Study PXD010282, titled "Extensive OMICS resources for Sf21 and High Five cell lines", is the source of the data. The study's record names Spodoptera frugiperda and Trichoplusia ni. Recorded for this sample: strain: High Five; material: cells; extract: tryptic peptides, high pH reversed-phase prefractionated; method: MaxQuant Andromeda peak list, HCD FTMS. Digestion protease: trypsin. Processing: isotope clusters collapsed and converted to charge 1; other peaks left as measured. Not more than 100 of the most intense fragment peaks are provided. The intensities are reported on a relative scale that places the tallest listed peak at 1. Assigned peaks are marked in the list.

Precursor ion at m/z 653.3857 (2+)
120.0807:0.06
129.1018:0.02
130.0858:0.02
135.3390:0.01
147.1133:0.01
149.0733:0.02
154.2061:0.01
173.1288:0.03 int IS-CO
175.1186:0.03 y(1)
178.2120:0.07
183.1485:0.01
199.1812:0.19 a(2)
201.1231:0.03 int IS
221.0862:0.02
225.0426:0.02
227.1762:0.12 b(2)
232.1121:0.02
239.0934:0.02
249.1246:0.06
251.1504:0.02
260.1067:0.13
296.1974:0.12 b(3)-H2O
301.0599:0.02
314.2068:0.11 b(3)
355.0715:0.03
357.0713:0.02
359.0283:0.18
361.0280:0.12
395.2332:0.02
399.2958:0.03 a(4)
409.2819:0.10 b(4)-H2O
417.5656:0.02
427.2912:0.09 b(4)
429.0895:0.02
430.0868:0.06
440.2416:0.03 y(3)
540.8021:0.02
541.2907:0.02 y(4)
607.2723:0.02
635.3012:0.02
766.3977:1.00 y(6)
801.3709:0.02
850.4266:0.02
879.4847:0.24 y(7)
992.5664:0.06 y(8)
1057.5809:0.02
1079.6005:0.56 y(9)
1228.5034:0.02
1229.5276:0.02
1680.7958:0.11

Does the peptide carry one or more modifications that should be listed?
None to report.

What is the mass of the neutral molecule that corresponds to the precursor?
First m/z − 1.00728, then × 2: 1304.757 Da.

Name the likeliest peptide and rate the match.
IISILPQTHQR [0.99]

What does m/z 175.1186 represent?
At m/z 175.1186 the ion is y(1), which denotes the last residue (R), charge 1+.